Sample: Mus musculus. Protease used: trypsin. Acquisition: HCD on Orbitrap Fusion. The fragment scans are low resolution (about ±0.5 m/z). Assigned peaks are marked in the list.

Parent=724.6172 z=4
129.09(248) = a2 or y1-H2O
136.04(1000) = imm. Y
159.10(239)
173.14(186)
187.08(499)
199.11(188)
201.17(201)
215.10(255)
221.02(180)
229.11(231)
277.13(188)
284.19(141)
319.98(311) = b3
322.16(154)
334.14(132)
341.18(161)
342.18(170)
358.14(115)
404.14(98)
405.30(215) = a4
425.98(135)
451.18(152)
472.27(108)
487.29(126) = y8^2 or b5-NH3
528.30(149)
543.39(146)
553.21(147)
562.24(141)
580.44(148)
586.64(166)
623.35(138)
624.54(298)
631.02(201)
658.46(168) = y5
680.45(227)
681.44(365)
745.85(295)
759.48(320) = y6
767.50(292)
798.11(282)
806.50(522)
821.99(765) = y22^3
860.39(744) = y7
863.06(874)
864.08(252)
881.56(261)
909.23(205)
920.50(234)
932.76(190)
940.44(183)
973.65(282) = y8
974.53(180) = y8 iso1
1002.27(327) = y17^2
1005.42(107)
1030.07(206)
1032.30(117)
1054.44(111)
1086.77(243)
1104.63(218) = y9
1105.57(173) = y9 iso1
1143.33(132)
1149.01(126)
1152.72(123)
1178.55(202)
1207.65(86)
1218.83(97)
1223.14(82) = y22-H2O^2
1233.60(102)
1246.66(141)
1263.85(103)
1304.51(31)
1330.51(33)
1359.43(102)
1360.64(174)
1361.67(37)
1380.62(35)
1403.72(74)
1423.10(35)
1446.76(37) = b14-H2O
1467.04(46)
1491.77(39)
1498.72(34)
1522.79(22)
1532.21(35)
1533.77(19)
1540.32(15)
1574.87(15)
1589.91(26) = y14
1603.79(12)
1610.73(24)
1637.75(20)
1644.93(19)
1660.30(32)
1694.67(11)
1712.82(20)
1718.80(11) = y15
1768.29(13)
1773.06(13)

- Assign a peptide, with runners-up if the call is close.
  VGYLAASQCFHEGTDVIMLTTNQIRK
How sure: 99%
Alternatives: none close

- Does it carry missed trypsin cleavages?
  missed=1; after R25.

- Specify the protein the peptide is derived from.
  AP-3 complex subunit delta-1 (Ap3d1, O54774), residues 93 to 118.

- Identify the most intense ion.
  m/z 136.04 is labelled imm. Y, which refers to the immonium ion of tyrosine.

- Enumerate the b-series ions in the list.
  b3.